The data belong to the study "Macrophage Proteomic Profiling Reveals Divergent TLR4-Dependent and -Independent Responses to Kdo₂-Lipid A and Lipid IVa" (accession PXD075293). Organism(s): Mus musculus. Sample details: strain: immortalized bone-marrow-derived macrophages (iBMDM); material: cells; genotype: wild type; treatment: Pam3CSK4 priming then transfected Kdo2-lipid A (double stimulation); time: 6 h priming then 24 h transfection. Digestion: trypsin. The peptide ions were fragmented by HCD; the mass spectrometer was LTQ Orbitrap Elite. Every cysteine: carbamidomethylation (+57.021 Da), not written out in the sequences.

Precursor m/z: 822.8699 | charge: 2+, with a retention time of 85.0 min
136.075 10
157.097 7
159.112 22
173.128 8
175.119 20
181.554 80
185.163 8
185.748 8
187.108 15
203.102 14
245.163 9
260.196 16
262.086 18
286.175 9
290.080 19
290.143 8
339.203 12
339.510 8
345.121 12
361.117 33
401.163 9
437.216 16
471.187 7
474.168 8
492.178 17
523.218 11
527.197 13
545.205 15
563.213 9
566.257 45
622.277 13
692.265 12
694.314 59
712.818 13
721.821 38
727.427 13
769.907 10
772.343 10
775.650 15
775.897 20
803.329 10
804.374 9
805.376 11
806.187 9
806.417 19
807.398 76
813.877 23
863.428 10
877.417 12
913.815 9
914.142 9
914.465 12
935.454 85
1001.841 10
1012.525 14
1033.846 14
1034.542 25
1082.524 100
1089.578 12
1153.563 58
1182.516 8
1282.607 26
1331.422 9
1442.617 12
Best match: TTCEAFQLQEFDR
Est. probability: 0.99
Modified residues: only the fixed ones | Theoretical neutral mass: 1643.7250 Da | Mass error: +0.2 ppm | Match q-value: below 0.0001 | Measured neutral mass: 1643.725 Da | Order not fixed by the main ion series: none
Interpreted peaks: y8 at 1082.524, y7 at 935.454, y6 at 807.398, y5 at 694.314, y9 at 1153.563, y4 at 566.257, y11++ at 721.821, int(CEA) at 361.117, y10 at 1282.607, y1 at 175.119, int(CE) at 290.080, int(TC) at 262.086, b4 at 492.178, y3 at 437.216, b5-H2O at 545.205, b2 at 203.102, y11-H2O++ at 712.818, b3-H2O at 345.121, y11 at 1442.617, b6-H2O at 692.265, y12++ at 772.343, b5 at 563.213, y2 at 290.143, b4-H2O at 474.168